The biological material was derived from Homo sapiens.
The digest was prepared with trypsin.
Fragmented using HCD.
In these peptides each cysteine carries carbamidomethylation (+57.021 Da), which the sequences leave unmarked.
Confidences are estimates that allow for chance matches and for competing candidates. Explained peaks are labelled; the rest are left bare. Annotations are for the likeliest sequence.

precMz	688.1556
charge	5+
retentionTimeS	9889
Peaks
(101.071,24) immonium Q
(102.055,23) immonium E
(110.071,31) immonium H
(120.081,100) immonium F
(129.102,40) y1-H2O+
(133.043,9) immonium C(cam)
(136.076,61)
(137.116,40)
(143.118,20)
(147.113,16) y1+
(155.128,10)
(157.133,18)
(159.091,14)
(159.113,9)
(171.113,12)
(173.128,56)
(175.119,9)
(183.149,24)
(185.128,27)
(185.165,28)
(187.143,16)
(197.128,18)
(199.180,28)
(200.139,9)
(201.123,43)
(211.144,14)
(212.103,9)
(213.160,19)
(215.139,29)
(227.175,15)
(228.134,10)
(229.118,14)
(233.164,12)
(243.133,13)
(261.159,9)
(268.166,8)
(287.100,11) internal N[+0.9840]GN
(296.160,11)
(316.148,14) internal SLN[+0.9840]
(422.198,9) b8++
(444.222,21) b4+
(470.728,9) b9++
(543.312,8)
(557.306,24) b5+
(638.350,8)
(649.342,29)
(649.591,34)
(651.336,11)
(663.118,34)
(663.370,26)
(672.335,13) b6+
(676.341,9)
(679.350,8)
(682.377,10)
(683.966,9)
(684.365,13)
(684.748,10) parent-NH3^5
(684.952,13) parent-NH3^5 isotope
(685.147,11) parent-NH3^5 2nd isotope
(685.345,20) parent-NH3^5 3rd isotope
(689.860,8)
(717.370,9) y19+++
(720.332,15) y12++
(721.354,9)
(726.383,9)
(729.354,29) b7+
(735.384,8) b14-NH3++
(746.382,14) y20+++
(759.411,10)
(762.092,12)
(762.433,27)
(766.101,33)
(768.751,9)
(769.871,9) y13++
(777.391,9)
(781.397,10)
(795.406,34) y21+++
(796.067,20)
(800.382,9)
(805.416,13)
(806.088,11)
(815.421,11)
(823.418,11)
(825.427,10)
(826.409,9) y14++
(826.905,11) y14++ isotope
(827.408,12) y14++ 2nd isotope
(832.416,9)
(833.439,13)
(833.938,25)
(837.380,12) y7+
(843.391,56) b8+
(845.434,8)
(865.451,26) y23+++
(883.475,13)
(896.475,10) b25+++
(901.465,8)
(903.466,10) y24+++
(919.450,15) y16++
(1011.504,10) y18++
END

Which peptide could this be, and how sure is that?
{"RAESLN[+0.9840]GNPLFSKALADLVHSHIQSNELCSK": "high"}

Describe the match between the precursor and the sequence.
Error in ppm: +6.1 (calculated m/z 688.1514).